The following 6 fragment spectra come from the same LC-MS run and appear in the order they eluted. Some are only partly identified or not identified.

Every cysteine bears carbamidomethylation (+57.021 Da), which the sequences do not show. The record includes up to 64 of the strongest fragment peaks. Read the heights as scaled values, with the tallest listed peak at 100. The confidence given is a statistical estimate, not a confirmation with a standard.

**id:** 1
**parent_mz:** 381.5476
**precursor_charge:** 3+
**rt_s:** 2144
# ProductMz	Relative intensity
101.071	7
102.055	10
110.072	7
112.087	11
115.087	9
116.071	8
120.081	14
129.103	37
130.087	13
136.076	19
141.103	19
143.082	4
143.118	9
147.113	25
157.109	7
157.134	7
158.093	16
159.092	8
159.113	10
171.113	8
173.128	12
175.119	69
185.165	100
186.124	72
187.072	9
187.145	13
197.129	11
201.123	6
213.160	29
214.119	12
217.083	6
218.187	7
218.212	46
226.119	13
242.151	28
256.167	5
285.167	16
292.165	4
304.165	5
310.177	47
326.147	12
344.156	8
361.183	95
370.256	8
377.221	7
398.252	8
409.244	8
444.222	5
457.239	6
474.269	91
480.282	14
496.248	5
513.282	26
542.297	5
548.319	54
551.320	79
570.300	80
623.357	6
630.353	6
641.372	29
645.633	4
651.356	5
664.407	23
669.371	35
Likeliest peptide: RQLDGVLGER
Conf.: 99%
Annotated peaks: 175.119 -> y1, 304.165 -> y2, 361.183 -> y3, 474.269 -> y4, 630.353 -> y6, 285.167 -> b2, 398.252 -> b3, 513.282 -> b4, 570.300 -> b5, 669.371 -> b6, 157.109 -> y1-H2O, 158.093 -> y1-NH3, 344.156 -> y3-NH3, 457.239 -> y4-NH3, 496.248 -> b4-NH3, 651.356 -> b6-H2O, 370.256 -> a3, 641.372 -> a6, 101.071 -> Q immonium, 102.055 -> E immonium, 112.087 -> R-NH3 immonium
Apparently also in the isolation window: VLAAVYK/2 at m/z 382.24, with 147.113 -> y1, 213.160 -> b2, 310.177 -> y2, 409.244 -> y3, 480.282 -> y4, 551.320 -> y5, 664.407 -> y6

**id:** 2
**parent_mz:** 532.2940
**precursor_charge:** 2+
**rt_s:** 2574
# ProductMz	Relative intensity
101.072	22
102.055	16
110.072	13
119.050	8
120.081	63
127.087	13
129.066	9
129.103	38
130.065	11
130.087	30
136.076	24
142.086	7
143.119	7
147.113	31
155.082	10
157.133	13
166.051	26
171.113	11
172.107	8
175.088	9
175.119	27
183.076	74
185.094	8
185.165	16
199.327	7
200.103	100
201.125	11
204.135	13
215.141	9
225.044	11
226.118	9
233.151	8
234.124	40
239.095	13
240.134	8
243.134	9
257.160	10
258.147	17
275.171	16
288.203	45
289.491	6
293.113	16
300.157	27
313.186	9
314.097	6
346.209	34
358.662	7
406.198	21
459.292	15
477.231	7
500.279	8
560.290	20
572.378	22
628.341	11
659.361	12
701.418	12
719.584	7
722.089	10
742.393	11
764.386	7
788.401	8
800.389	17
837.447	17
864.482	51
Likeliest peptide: AQYELIAQK
Conf.: 50%
Close rivals: AQYEIIAQK (50%)
I/L variants: identical fragment masses.
Annotated peaks (first sequence): 147.113 -> y1, 275.171 -> y2, 346.209 -> y3, 459.292 -> y4, 572.378 -> y5, 701.418 -> y6, 864.482 -> y7, 200.103 -> b2, 129.103 -> y1-H2O, 130.087 -> y1-NH3, 257.160 -> y2-H2O, 258.147 -> y2-NH3, 183.076 -> b2-NH3, 172.107 -> a2, 313.186 -> internal IAQ, 406.198 -> internal YEL, 101.072 -> Q immonium, 102.055 -> E immonium, 136.076 -> Y immonium

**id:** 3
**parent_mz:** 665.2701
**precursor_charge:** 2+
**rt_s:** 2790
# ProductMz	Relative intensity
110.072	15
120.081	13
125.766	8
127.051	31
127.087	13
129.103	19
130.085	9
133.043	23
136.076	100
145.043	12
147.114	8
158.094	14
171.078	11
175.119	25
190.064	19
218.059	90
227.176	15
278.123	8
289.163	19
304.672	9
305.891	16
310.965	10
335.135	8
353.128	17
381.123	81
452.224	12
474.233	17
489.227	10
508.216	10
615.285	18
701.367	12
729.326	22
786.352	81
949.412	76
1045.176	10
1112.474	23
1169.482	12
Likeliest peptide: CGYYGNYYGGR
Conf.: 99%
Annotated peaks: 175.119 -> y1, 289.163 -> y3, 452.224 -> y4, 615.285 -> y5, 729.326 -> y6, 786.352 -> y7, 949.412 -> y8, 1112.474 -> y9, 1169.482 -> y10, 218.059 -> b2, 381.123 -> b3, 158.094 -> y1-NH3, 133.043 -> a1, 190.064 -> a2, 353.128 -> a3, 335.135 -> internal YGN, 136.076 -> Y immonium

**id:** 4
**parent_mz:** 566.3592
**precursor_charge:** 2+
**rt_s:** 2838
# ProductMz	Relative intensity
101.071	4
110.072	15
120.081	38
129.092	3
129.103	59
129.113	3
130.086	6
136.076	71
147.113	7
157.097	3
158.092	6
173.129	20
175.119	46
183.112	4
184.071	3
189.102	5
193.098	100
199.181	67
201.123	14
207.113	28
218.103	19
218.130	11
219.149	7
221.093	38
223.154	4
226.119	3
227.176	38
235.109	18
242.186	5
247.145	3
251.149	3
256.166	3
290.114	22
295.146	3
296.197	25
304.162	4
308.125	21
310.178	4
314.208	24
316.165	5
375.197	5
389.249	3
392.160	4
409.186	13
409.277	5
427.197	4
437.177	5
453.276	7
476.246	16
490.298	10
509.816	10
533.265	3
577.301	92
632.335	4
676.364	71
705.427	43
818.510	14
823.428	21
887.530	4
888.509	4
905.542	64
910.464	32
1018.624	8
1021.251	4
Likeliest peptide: ILSIKSTTLR
Conf.: 99%
Annotated peaks: 175.119 -> y1, 389.249 -> y3, 490.298 -> y4, 705.427 -> y6, 818.510 -> y7, 905.542 -> y8, 453.276 -> y8++, 1018.624 -> y9, 509.816 -> y9++, 227.176 -> b2, 314.208 -> b3, 158.092 -> y1-NH3, 887.530 -> y8-H2O, 888.509 -> y8-NH3, 296.197 -> b3-H2O, 409.277 -> b4-H2O, 199.181 -> a2, 129.113 -> R immonium
Apparently also in the isolation window: GYSFVTTAER/2 at m/z 565.78, with 221.093 -> b2, 304.162 -> y2, 308.125 -> b3, 375.197 -> y3, 476.246 -> y4, 676.364 -> y6, 823.428 -> y7, 910.464 -> y8

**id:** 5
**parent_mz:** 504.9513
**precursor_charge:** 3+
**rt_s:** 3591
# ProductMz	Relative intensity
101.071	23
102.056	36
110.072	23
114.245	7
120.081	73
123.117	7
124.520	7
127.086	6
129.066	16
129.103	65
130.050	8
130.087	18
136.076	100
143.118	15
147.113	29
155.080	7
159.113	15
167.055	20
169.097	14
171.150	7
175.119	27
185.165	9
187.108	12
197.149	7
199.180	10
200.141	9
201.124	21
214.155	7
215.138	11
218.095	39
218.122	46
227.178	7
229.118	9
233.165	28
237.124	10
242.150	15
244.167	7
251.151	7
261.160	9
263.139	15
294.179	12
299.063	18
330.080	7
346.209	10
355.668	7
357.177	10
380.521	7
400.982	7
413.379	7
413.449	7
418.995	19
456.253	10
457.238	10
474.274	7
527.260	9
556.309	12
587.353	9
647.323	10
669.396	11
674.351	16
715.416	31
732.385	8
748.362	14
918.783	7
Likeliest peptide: AKLDQLEGALQQAK
Conf.: 99%
Annotated peaks: 147.113 -> y1, 346.209 -> y3, 474.274 -> y4, 587.353 -> y5, 294.179 -> y5++, 715.416 -> y7, 200.141 -> b2, 556.309 -> b5, 669.396 -> b6, 129.103 -> y1-H2O, 130.087 -> y1-NH3, 201.124 -> y2-NH3, 457.238 -> y4-NH3, 101.071 -> Q immonium, 102.056 -> E immonium

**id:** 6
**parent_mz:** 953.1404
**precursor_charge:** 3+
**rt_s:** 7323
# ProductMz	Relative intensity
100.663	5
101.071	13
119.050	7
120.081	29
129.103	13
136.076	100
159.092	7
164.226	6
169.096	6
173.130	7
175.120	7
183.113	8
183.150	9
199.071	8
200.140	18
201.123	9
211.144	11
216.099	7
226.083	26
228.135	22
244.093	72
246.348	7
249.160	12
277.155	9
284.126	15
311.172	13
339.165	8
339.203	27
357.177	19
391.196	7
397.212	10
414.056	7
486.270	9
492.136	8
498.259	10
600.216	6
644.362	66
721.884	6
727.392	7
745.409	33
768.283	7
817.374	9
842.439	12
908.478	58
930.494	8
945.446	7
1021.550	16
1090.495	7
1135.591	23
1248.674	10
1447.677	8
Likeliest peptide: ENIPLQFSEDCLYLNIYTPADLTK
Conf.: 90%
Annotated peaks: 644.362 -> y6, 745.409 -> y7, 908.478 -> y8, 1021.550 -> y9, 1135.591 -> y10, 1248.674 -> y11, 244.093 -> b2, 357.177 -> b3, 842.439 -> b7, 129.103 -> y1-H2O, 727.392 -> y7-H2O, 226.083 -> b2-H2O, 339.165 -> b3-H2O, 216.099 -> a2, 169.096 -> internal PA, 183.150 -> internal IP-CO, 200.140 -> internal NI-CO, 211.144 -> internal IP, 228.135 -> internal NI, 249.160 -> internal LY-CO, 277.155 -> internal LY, 284.126 -> internal PAD, 339.203 -> internal PLQ, 391.196 -> internal YLN, 486.270 -> internal PLQF, 492.136 -> internal SEDC, 498.259 -> internal PADLT, 101.071 -> Q immonium, 120.081 -> F immonium, 136.076 -> Y immonium

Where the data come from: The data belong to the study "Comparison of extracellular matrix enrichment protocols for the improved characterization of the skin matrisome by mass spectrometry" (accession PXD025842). Taxonomy: Mus musculus. Sample conditions: material: back skin; extract: enzymatic decellularization (phospholipase A2). Digestion: trypsin. Acquisition was done on Q Exactive HF.